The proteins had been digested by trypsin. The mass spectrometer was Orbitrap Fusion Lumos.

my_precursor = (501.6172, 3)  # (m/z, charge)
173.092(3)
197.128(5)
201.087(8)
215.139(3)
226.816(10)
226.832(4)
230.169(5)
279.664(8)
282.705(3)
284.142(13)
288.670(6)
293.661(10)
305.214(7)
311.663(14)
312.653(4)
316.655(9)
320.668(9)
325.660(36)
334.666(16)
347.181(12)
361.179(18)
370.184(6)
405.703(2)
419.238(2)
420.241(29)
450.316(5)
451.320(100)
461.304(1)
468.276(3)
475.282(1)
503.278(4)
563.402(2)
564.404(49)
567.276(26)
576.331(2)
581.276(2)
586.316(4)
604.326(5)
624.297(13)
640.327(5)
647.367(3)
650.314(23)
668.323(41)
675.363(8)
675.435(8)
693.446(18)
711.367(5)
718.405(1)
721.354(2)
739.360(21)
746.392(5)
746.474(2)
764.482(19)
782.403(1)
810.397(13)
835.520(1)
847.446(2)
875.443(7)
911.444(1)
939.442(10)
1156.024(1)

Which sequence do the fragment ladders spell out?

Given a precursor m/z of 501.6172 and a charge of 3+, the neutral mass equals 1501.830 Da.

The y ions, taken from the C-terminus, build up from water plus a proton (19.018):
y1 451.320: +432.302 = K(+304.21)
y2 564.404: +113.084 = L/I
y3 693.446: +129.042 = E
y4 764.482: +71.036 = A
y5 835.520: +71.038 = A
Gap from the last y ion to MH+: 667.32 = a gap (residues unknown)

b ions: N-terminus first, starting mass one proton (1.007):
b1 420.241: +419.234 = D with the terminal +304.21
b2 567.276: +147.035 = M(+15.99)
b3 668.323: +101.047 = T
b4 739.360: +71.037 = A
b5 810.397: +71.037 = A
b6 939.442: +129.045 = E
From: last b ion; to: whole peptide (MH+ - H2O); difference: 545.38 = a gap (could be K(+304.21) + L/I, in either order)

With a calculated mass of 1501.831 Da, (tmtpro)-DM(ox)TAAELK(tmtpro) is the matched peptide. Telling L from I takes more than these masses.

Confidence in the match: 99%
Identified fragments: 451.320 (y1); 564.404 (y2); 668.323 (b3); 420.241 (b1); 567.276 (b2); 650.314 (b3-18); 739.360 (b4); 764.482 (y4); 693.446 (y3); 810.397 (b5); 939.442 (b6); 675.363 (b4-64); 201.087 (int. AE); 675.435 (y3-18); 875.443 (b6-64); 305.214 (whole tag); 604.326 (b3-64); 640.327 (a3); 711.367 (a4); 503.278 (b2-64); 173.092 (int. TA); 282.705 (y2^2+); 721.354 (b4-18); 746.474 (y4-18); 911.444 (a6); 782.403 (a5); 835.520 (y5)